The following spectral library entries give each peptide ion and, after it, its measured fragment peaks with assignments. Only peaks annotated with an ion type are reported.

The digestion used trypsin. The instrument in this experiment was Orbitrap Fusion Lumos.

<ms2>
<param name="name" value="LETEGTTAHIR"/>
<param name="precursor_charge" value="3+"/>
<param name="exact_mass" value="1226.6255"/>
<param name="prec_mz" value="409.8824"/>
<msms>
<pt mz="175.119" y="49" assignment="y1"/>
<pt mz="213.134" y="8" assignment="y3 2+"/>
<pt mz="215.139" y="35" assignment="a2"/>
<pt mz="243.134" y="11" assignment="b2"/>
<pt mz="288.204" y="15" assignment="y2"/>
<pt mz="408.237" y="6" assignment="y3-NH3"/>
<pt mz="425.263" y="26" assignment="y3"/>
<pt mz="496.300" y="36" assignment="y4"/>
<pt mz="597.347" y="39" assignment="y5"/>
<pt mz="698.393" y="15" assignment="y6"/>
<pt mz="737.407" y="11" assignment="y7-H2O"/>
<pt mz="738.390" y="9" assignment="y7-NH3"/>
<pt mz="755.417" y="100" assignment="y7"/>
<pt mz="866.447" y="21" assignment="y8-H2O"/>
<pt mz="884.458" y="20" assignment="y8"/>
</msms>
</ms2>
Estimated confidence: high, 99%

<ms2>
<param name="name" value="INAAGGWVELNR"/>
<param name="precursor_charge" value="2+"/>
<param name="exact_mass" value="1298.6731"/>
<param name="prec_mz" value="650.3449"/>
<msms>
<pt mz="175.119" y="12" assignment="y1"/>
<pt mz="186.087" y="8" assignment="int NA"/>
<pt mz="200.140" y="31" assignment="a2"/>
<pt mz="211.108" y="10" assignment="b2-NH3"/>
<pt mz="228.135" y="57" assignment="b2"/>
<pt mz="257.126" y="3" assignment="int NAA"/>
<pt mz="282.146" y="3" assignment="b3-NH3"/>
<pt mz="289.164" y="4" assignment="y2"/>
<pt mz="299.173" y="22" assignment="b3"/>
<pt mz="352.199" y="6" assignment="b4-H2O"/>
<pt mz="402.247" y="8" assignment="y3"/>
<pt mz="531.290" y="12" assignment="y4"/>
<pt mz="630.358" y="25" assignment="y5"/>
<pt mz="816.432" y="16" assignment="y6"/>
<pt mz="873.459" y="23" assignment="y7"/>
<pt mz="930.482" y="100" assignment="y8"/>
<pt mz="1001.517" y="58" assignment="y9"/>
<pt mz="1072.565" y="59" assignment="y10"/>
<pt mz="1186.593" y="21" assignment="y11"/>
</msms>
</ms2>
Estimated confidence: high, 99%